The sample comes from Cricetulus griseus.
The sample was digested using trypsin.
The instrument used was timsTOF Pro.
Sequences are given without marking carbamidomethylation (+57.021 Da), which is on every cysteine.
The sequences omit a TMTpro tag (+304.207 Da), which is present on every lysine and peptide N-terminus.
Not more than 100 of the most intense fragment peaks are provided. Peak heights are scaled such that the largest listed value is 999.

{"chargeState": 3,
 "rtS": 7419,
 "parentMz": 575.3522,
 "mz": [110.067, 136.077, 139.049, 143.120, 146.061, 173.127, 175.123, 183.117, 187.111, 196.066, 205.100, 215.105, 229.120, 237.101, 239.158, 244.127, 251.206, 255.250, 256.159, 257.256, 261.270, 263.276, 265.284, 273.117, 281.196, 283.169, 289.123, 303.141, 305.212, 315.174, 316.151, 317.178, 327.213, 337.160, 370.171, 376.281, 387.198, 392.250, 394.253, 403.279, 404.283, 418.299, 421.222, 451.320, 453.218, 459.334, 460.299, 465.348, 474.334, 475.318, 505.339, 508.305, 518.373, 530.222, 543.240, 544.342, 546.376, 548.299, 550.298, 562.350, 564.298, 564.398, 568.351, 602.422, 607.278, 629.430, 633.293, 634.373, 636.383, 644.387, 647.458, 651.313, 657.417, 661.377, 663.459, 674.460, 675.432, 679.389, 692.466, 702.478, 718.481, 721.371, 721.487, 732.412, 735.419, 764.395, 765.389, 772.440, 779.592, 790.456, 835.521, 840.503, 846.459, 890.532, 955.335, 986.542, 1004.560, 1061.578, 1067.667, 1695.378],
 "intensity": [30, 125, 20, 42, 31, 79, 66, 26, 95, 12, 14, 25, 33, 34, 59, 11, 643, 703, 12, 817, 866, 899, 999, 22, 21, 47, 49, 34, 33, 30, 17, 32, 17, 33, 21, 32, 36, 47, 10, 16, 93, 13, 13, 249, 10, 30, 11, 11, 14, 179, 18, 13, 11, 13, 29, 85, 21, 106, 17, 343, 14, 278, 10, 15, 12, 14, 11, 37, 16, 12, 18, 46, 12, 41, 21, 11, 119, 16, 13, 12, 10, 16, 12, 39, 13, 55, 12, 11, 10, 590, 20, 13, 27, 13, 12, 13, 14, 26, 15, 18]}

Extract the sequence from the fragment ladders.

The precursor is at m/z 575.3522, its charge is 3+, and its neutral mass is 1723.035 Da.

y ions, from the C-terminus, starting at water plus a proton (19.018):
y1 451.320: +432.302 = K(+304.21)
y2 564.398: +113.078 = L/I
y 835.521: +271.123 = maybe D + R; order not shown
MH+ - last y ion: 888.52 = a gap of unknown composition

b series, read from the N-terminus, beginning at a proton (1.007):
b1 404.283: +403.276 = V with the terminal +304.21
b2 475.318: +71.035 = A
b3 562.350: +87.032 = S
b4 675.432: +113.082 = L/I
b5 790.456: +115.024 = D
b7 1004.560: +214.104 = maybe D + V; order not shown
b8 1061.578: +57.018 = G
Subtracting water and the last b ion from MH+: 644.45 = a gap of unknown composition

b 790.456 plus y 835.521 differs from the neutral mass plus two protons by 99.07 = V
b 1004.560 plus y 835.521 differs from the neutral mass plus two protons by 115.03 = D
b 1061.578 plus y 564.398 differs from the neutral mass plus two protons by 99.07 = V

The sequence assigned to this spectrum is VASLDVDGVIK, and its computed mass is 1723.038 Da. The ladders do not distinguish L from I.

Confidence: near certain
Peak identities:
305.212 whole tag
316.151 SLD internal
376.281 a1
404.283 b1
451.320 y1
475.318 b2
544.342 b3-H2O
562.350 b3
564.398 y2
657.417 b4-H2O
675.432 b4
702.478 y4-H2O
772.440 b5-H2O
790.456 b5
835.521 y5
986.542 b7-H2O
1004.560 b7
1061.578 b8